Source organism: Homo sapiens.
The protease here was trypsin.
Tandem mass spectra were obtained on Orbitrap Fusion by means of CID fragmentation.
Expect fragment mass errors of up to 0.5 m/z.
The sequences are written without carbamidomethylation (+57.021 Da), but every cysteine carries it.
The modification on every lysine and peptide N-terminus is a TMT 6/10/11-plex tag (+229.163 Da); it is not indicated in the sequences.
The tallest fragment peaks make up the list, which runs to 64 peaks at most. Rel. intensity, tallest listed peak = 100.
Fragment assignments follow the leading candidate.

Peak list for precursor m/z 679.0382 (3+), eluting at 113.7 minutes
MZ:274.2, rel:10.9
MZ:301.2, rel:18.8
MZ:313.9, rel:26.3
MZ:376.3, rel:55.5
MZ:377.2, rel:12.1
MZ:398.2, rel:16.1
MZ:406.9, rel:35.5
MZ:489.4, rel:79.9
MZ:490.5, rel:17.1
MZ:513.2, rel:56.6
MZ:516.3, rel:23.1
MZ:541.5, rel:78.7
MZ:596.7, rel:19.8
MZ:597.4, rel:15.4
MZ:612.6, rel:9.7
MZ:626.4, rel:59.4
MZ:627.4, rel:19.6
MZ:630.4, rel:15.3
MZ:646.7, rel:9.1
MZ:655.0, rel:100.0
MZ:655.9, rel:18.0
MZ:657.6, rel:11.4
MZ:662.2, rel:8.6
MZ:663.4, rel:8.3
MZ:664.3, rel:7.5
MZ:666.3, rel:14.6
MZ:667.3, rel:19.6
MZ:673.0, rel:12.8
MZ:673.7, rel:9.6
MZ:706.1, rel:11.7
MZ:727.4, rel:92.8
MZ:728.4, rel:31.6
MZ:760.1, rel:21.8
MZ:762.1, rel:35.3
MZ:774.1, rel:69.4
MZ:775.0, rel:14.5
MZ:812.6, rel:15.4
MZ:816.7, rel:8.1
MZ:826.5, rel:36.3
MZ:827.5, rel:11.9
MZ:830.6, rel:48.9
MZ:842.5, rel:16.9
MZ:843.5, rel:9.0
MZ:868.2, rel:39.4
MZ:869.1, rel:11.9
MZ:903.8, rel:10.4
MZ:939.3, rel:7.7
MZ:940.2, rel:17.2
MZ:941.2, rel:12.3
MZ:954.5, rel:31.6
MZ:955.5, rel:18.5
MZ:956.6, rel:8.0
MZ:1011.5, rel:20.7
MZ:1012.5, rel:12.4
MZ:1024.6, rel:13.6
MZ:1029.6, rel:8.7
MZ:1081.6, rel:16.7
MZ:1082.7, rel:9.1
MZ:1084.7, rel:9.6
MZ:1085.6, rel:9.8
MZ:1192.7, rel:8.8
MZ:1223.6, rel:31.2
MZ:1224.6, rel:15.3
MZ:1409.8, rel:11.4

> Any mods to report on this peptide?
No, none to report.

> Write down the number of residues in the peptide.
It contains 14 residues.

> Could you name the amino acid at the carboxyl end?
K, lysine.

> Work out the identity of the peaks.
m/z 376.3: y1
m/z 489.4: y2
m/z 626.4: y3
m/z 313.9: y3++
m/z 812.6: y4
m/z 406.9: y4++
m/z 1024.6: y6
m/z 1081.6: y7
m/z 541.5: y7++
m/z 655.0: y9++
m/z 762.1: y11++
m/z 868.2: y13++
m/z 301.2: b1
m/z 398.2: b2
m/z 513.2: b3
m/z 727.4: b5
m/z 826.5: b6
m/z 954.5: b7
m/z 1011.5: b8
m/z 1223.6: b10
m/z 612.6: b10++
m/z 1409.8: b11
m/z 774.1: b12++
m/z 830.6: b13++
m/z 673.0: precursor-H2O+++
m/z 377.2: y1 13C
m/z 490.5: y2 13C
m/z 627.4: y3 13C
m/z 728.4: b5 13C
m/z 827.5: b6 13C
m/z 955.5: b7 13C
m/z 1012.5: b8 13C
m/z 1082.7: y7 13C
m/z 1224.6: b10 13C

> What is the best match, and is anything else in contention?
APDVDVQGPDWHLK - 99%

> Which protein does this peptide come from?
Neuroblast differentiation-associated protein AHNAK (AHNAK, Q09666), residues 3136 to 3149.

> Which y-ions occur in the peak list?
y1, y2, y3, y4, y6, y7, y9, y11 and y13.